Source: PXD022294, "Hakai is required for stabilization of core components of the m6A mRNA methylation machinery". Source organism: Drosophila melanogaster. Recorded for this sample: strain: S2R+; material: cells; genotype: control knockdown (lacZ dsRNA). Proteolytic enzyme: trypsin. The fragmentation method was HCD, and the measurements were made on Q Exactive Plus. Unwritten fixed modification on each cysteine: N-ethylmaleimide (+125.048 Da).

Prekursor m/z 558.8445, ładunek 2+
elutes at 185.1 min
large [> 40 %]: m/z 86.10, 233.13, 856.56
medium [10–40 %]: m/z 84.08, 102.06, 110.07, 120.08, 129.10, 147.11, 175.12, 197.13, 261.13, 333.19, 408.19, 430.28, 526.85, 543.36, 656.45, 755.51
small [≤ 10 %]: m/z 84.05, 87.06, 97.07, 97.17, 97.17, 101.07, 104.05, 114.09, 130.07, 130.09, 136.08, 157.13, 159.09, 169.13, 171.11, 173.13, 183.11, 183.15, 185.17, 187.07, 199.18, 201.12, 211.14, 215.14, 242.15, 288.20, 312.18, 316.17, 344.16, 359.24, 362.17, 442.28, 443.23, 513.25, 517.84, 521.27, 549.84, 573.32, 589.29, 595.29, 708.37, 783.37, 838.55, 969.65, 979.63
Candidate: M(ox)LTVLLAALR (99%)
Formula: C50H93N13O13S | Precursor mass error: +0.7 ppm | Bond coverage: 9 of 9 | Species: Drosophila melanogaster
Explained peaks:
m/z 86.10: Imm-L/I
m/z 104.05: Imm-M
m/z 173.13: int. TV-CO
m/z 175.12: y1
m/z 183.11: int. TV-H2O
m/z 197.13: b2-CH4SO
m/z 201.12: int. TV
m/z 215.14: int. LT
m/z 233.13: a2
m/z 261.13: b2
m/z 288.20: y2
m/z 344.16: b3-H2O
m/z 359.24: y3
m/z 362.17: b3
m/z 430.28: y4
m/z 443.23: b4-H2O
m/z 526.85: parent-CH4SO^2
m/z 543.36: y5
m/z 549.84: parent-H2O^2
m/z 656.45: y6
m/z 755.51: y7
m/z 838.55: y8-H2O
m/z 856.56: y8
m/z 969.65: y9